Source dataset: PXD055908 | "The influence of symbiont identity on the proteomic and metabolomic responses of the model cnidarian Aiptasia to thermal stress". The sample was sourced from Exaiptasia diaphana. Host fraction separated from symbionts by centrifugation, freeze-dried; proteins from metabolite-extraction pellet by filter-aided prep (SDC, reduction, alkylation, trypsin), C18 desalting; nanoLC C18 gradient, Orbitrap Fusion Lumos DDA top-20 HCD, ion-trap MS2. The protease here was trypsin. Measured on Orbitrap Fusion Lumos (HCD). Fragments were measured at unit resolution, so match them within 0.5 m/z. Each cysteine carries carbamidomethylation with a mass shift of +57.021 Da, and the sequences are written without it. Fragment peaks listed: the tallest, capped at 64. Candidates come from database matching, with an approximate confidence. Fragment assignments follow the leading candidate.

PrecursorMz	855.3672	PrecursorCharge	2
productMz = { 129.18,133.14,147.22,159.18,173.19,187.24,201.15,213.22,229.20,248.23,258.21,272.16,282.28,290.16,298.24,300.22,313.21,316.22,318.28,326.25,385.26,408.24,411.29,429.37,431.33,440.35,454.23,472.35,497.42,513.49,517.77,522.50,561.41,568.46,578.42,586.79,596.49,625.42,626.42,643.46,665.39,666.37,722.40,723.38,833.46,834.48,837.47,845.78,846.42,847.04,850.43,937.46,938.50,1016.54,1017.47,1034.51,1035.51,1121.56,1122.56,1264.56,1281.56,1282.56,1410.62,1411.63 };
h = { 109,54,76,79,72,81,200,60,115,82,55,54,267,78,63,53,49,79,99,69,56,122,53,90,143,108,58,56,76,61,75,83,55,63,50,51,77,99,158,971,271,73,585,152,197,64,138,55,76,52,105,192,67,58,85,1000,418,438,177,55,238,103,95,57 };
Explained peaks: y1 (147.22); y2 (248.23); y3 (408.24); y4 (568.46); y5 (665.39); y6 (722.40); y7 (850.43); y8 (937.46); y9 (1034.51); y9^2 (517.77); y10 (1121.56); y11 (1281.56); y12 (1410.62); b2 (201.15); b3 (300.22); b4 (429.37); y1-H2O (129.18); y7-NH3 (833.46); y9-H2O (1016.54); y9-NH3 (1017.47); y11-NH3 (1264.56); b3-H2O (282.28); b4-H2O (411.29); a2 (173.19); a3 (272.16); p-H2O^2 (846.42); y5 M+1 (666.37); y6 M+1 (723.38); y7-NH3 M+1 (834.48); y8 M+1 (938.50); y9 M+1 (1035.51); y10 M+1 (1122.56); y11 M+1 (1282.56); y12 M+1 (1411.63)
Best hit: LSVECSPSQGPCCTK - 99%
Mods: only the fixed ones
Chemical formula: C67H112N20O26S3
Explained intensity: 64%
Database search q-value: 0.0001
Organism: Exaiptasia diaphana
Neutral mass: 1708.720 Da
Order not fixed by the main ion series: L1-S2